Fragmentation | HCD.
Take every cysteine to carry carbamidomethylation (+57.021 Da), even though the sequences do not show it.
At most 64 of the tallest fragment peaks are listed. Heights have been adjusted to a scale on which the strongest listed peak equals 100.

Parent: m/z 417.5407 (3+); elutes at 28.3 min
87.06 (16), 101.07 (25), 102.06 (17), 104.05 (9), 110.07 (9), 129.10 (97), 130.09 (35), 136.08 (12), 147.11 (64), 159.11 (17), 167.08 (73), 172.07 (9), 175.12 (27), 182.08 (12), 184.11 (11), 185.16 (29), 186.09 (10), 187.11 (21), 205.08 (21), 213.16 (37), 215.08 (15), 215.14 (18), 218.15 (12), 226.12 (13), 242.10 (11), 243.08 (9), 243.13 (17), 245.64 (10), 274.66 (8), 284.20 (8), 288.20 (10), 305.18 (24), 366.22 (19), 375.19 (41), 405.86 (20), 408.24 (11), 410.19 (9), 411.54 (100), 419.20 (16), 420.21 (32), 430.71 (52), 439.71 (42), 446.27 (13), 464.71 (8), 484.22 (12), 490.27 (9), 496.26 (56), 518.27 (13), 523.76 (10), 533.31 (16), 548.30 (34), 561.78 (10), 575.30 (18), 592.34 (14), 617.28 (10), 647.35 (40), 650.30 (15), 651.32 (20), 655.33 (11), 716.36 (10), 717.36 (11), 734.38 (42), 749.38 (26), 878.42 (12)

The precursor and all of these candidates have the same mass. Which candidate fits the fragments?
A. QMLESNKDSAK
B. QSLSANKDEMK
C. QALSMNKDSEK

Chosen: A (QMLESNKDSAK).

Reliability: 0.99
Peak assignments:
87.06: immonium N
101.07: a1
102.06: immonium E
104.05: immonium M
129.10: y1-H2O
130.09: y1-NH3
147.11: y1
215.14: int(LE-CO)
218.15: y2
242.10: b2-H2O
243.08: b2-NH3
243.13: int(LE)
274.66: y5^2
305.18: y3
375.19: y7^2
411.54: parent-H2O^3
420.21: y4
430.71: y8-H2O^2
439.71: y8^2
464.71: b8-H2O^2
484.22: b4-H2O
496.26: y9^2
548.30: y5
749.38: y7
878.42: y8